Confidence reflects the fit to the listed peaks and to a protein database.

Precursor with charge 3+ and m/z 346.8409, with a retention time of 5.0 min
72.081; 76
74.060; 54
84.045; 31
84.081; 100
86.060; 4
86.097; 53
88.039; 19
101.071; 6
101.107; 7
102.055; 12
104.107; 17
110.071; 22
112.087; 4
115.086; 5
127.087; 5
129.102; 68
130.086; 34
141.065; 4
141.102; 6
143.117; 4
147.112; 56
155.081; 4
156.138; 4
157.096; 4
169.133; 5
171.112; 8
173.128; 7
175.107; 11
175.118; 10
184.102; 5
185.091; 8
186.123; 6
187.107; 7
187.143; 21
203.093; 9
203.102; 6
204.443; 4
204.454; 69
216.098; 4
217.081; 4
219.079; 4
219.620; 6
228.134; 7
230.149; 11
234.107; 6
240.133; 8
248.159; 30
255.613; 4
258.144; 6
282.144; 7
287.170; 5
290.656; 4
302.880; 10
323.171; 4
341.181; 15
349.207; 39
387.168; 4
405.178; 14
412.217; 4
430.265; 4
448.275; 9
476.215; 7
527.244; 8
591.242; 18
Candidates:
1. KEM[Oxidation]ADVTTK, near certain, 99%
Calculated mass: 1037.5063 Da
Error: -5.2 ppm
Matched intensity: 64%
Backbone bonds with an ion: 7 of 8
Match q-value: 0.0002
Source protein: Titin (Ttn, A2ASS6)
Location: 32326-32334
Taxon: Mus musculus
Neutral mass: 1037.501 Da
Order taken from the database: K1-E2
Peak labels:
imm V 72.081
y1^2 74.060
imm E-H2O 84.045
imm K-NH3 84.081
imm D 88.039
a1 101.107
imm E 102.055
y1-H2O 129.102
y1-NH3 130.086
y1 147.112
y3^2 175.107
b3^2 203.093
a2 230.149
b2-H2O 240.133
y2 248.159
b2 258.144
b3-CH4SO 341.181
y3 349.207
b3-H2O 387.168
b3 405.178
b4-CH4SO 412.217
y4-H2O 430.265
y4 448.275
b4 476.215
b5-CH4SO 527.244
b5 591.242

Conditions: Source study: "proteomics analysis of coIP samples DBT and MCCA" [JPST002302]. Biological source: Mus musculus. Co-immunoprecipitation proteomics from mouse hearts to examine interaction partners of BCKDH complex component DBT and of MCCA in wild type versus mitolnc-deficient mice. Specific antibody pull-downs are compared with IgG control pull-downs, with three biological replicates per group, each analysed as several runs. Recorded for this sample: genotype: wild type; treatment: anti-MCCA antibody pull-down. Digest: trypsin. Recorded with HCD fragmentation (instrument: Q Exactive).